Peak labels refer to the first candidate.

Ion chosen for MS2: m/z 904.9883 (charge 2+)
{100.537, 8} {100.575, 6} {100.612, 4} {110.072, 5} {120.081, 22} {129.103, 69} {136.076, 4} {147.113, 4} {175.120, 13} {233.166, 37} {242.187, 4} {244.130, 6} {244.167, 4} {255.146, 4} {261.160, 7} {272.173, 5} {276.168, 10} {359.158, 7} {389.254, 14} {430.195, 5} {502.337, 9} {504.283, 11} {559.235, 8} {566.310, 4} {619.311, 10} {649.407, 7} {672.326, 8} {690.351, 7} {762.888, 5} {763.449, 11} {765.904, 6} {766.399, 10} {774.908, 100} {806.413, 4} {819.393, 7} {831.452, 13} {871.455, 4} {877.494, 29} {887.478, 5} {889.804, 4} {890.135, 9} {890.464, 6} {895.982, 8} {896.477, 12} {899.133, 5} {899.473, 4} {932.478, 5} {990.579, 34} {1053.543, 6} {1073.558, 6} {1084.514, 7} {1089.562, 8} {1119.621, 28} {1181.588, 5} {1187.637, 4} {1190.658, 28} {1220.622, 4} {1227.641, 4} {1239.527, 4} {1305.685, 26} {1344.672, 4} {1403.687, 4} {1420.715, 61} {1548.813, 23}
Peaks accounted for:
m/z 175.120: y1
m/z 276.168: y2
m/z 502.337: y4
m/z 649.407: y5
m/z 763.449: y6
m/z 877.494: y7
m/z 990.579: y8
m/z 1119.621: y9
m/z 1190.658: y10
m/z 1305.685: y11
m/z 1548.813: y13
m/z 774.908: y13++
m/z 831.452: y14++
m/z 261.160: b2
m/z 389.254: b3
m/z 504.283: b4
m/z 619.311: b5
m/z 690.351: b6
m/z 819.393: b7
m/z 932.478: b8
m/z 1420.715: b12
m/z 765.904: y13-H2O++
m/z 766.399: y13-NH3++
m/z 1403.687: b12-NH3
m/z 233.166: a2
m/z 895.982: prec-H2O++
m/z 896.477: prec-NH3++
m/z 242.187: internal-IK
m/z 244.130: internal-KD
m/z 359.158: internal-KDD
m/z 430.195: internal-KDDA
m/z 120.081: imm(F)
What it could be:
* FIKDDAELNNFLLTR (99%)
Elemental formula: C82H129N21O25
Error: +8.4 ppm
Matched intensity: 72%
Bond coverage: 14 of 14
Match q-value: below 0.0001
From protein: DNA gyrase subunit B (gyrB, Q72G57)
Order not fixed by the main ion series: none

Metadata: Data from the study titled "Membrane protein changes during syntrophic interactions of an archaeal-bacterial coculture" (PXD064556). Organisms in this study: Nitratidesulfovibrio vulgaris str. Hildenborough and Methanococcus maripaludis S2. Conditions of this sample: material: whole cells; medium: CCMA medium, anaerobic, 37 °C; time: stationary phase. enzyme=trypsin. Spectra from Orbitrap Exploris 480, fragmentation method HCD.